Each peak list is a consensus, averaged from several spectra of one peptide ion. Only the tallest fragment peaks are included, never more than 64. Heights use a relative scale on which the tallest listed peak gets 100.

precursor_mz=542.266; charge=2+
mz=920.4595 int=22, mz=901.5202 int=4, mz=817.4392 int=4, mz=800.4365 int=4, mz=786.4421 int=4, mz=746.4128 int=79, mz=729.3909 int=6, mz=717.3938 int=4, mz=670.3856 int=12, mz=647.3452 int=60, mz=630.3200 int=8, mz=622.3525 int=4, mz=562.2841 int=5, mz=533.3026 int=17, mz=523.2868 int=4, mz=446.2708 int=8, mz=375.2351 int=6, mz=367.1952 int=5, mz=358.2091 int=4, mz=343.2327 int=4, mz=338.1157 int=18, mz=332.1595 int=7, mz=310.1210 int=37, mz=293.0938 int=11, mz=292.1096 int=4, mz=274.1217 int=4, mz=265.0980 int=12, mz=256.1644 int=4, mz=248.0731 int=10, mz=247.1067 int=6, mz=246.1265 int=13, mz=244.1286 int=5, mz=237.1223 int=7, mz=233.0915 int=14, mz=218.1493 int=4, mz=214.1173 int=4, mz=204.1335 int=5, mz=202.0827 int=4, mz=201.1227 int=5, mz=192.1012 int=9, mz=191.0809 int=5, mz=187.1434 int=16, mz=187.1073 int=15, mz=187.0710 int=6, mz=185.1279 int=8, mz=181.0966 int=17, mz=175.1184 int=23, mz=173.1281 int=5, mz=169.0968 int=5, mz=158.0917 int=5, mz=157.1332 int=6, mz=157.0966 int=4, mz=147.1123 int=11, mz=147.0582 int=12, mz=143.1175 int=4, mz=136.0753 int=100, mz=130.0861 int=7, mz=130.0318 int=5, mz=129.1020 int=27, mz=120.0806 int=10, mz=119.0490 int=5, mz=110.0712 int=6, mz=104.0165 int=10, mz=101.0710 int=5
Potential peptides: {"YC(pam)VNSASLR": "very high"}
Mods: propionamide on C2; Calculated mass: 1082.5179 Da; Bond coverage: 7 of 8; From protein: Peptide methionine sulfoxide reductase MsrB (msrB, P0A746); Protein positions: 117-125; Organism: Escherichia coli
Annotated peaks: 136.0753 [immonium Y], 158.0917 [y1-NH3], 173.1281 [int SL-CO], 175.1184 [y1], 201.1227 [int SL], 202.0827 [int NS], 214.1173 [int VN], 246.1265 [int C(pam)V-CO], 274.1217 [int C(pam)V], 310.1210 [a2], 338.1157 [b2], 358.2091 [y3-NH3], 375.2351 [y3], 446.2708 [y4], 533.3026 [y5], 630.3200 [y6-NH3], 647.3452 [y6], 729.3909 [y7-NH3], 746.4128 [y7], 920.4595 [y8]

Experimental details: The specimen is from Escherichia coli. Dissociation method: HCD.